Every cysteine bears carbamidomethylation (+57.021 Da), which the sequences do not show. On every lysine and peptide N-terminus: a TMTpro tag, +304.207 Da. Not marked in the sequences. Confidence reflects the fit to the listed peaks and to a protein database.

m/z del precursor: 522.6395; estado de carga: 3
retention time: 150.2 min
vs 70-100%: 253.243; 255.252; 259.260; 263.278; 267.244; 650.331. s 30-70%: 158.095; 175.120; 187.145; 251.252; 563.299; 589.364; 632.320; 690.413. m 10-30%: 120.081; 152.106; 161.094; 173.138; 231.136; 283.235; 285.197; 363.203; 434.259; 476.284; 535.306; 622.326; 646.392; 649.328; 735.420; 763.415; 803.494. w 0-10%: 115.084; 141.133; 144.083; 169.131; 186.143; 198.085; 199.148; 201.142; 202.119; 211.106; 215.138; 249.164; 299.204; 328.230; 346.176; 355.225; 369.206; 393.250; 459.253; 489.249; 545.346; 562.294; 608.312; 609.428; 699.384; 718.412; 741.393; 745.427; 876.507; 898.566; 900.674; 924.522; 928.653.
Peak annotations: 175.12: y1; 363.20: y3; 476.28: y4; 589.36: y5; 690.41: y6; 803.49: y7; 434.26: b1; 563.30: b2; 650.33: b3; 763.42: b4; 876.51: b5; 158.10: y1-NH3; 346.18: y3-NH3; 459.25: y4-NH3; 393.25: y7-H2O++; 898.57: y8-H2O; 632.32: b3-H2O; 535.31: a2; 622.33: a3; 735.42: a4
Candidate: EESILTLLTSR
Estimated confidence: very high
Modifications: only the fixed ones
Theoretical neutral mass: 1564.8997 Da
Measured neutral mass: 1564.897 Da
Order not shown by the fragments: T9-S10

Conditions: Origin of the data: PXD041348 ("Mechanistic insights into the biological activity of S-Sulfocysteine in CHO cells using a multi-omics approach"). The sample is from Cricetulus griseus. Recorded for this sample: run type: fraction series; strain: CHO-K1 GS; material: cells; extract: tryptic peptides, high pH reversed-phase fraction; fraction: fraction 3. The digestion used trypsin. The mass spectrometer was timsTOF Pro.